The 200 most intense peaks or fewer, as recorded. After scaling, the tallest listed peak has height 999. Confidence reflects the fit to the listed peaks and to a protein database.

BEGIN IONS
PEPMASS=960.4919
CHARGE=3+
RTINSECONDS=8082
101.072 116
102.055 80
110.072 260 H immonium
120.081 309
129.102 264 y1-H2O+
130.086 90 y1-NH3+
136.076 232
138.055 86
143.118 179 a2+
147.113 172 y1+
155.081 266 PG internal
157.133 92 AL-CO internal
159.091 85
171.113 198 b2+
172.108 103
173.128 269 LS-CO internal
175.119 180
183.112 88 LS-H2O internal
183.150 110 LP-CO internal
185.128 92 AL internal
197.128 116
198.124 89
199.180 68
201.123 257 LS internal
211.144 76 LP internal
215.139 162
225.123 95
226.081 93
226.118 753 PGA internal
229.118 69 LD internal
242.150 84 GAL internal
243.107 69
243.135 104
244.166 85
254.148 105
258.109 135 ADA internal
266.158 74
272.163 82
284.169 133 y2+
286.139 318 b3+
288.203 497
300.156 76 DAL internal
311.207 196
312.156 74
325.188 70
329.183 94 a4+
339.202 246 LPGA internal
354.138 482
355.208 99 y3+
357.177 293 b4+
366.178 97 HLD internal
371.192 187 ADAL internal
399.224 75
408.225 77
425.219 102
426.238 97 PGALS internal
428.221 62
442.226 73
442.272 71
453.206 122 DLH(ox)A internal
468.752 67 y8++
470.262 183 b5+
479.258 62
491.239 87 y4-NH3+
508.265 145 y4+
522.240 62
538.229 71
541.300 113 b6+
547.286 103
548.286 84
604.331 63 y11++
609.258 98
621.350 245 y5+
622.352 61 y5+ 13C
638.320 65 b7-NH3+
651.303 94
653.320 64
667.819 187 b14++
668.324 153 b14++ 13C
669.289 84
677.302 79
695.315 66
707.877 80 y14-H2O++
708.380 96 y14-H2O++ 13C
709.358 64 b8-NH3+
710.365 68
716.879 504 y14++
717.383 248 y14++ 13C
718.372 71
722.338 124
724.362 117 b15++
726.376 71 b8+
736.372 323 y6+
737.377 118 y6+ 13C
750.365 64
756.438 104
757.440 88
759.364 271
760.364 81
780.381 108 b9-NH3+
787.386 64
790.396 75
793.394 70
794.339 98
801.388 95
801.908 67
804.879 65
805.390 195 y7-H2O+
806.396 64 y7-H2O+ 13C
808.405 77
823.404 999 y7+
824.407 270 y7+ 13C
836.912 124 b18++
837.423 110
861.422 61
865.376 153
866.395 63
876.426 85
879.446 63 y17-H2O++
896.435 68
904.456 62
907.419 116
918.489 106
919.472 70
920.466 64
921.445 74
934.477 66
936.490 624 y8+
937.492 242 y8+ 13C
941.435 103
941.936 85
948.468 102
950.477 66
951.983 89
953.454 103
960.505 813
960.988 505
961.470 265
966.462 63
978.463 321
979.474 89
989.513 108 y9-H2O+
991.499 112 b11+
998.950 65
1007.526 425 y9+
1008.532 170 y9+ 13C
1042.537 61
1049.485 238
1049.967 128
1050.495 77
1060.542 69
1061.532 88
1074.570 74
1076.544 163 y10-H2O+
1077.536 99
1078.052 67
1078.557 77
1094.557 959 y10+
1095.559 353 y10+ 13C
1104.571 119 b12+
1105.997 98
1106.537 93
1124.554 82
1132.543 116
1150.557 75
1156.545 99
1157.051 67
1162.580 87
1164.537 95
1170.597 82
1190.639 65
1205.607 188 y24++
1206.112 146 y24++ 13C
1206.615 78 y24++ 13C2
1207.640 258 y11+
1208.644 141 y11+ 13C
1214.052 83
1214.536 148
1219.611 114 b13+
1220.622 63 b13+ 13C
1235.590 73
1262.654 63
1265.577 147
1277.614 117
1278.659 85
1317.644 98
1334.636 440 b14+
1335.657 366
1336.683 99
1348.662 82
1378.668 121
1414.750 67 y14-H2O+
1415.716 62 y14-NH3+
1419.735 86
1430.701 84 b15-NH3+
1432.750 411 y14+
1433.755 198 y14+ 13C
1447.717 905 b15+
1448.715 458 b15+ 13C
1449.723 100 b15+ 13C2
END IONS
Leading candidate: VADALANAAGHLDDLPGALSALSDLH(ox)AHK
Reliability: highly likely
Mods: oxidation on H26
Elemental formula: C124H199N37O42
Calculated mass: 2878.4573 Da
Mass error: -1.2 ppm
Matched intensity: 55%
Observed mass: 2878.454 Da
Residues whose order the peaks leave open: V1-A2, N7-A8, A9-H11, P16-A18

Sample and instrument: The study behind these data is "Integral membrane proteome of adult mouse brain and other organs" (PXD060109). Taxon: Mus musculus. Sample details: genotype: wild type; material: lung; extract: integral membrane fraction (carbonate-extracted); time: adult. Proteolysis: trypsin.